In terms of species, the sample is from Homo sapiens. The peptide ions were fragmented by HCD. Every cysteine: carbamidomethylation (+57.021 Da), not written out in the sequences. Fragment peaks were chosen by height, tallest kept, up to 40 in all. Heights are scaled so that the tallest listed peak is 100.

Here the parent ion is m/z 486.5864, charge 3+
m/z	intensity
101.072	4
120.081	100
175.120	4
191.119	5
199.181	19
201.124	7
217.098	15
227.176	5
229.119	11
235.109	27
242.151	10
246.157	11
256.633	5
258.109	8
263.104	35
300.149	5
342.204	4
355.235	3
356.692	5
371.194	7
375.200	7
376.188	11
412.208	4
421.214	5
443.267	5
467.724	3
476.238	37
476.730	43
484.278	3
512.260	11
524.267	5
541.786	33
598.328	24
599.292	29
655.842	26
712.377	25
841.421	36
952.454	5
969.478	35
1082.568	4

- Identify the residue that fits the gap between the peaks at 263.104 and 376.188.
  Taking the difference yields 113.084, in agreement with leucine or isoleucine (L/I), residue mass 113.084.

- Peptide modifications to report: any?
  Modifications to report: none.

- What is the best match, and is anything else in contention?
  FDLIQELSHEAR
Est. probability: 99%
Next best: none

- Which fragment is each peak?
  120.081 = imm(F), 476.730 = y8-NH3++, 476.238 = y8-H2O++, 841.421 = y7, 263.104 = b2, 969.478 = y8, 541.786 = y9++, 599.292 = y5, 235.109 = a2, 655.842 = y11++, 712.377 = y6, 598.328 = y10++, 199.181 = internal LI-CO, 229.119 = internal DL, 246.157 = y2, 512.260 = y4, 376.188 = b3, 242.151 = internal IQ, 258.109 = internal QE, 201.124 = internal LS, 375.200 = y3, 371.194 = internal IQE, 421.214 = y7++, 227.176 = internal LI, 256.633 = y4++, 356.692 = y6++, 952.454 = y8-NH3, 300.149 = y5++, 412.208 = y7-H2O++, 101.072 = imm(Q), 175.120 = y1, 342.204 = internal DLI, 1082.568 = y9, 355.235 = internal LIQ, 484.278 = internal LIQE

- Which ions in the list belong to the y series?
  y1, y2, y3, y4, y5, y6, y7, y8, y9, y10 and y11.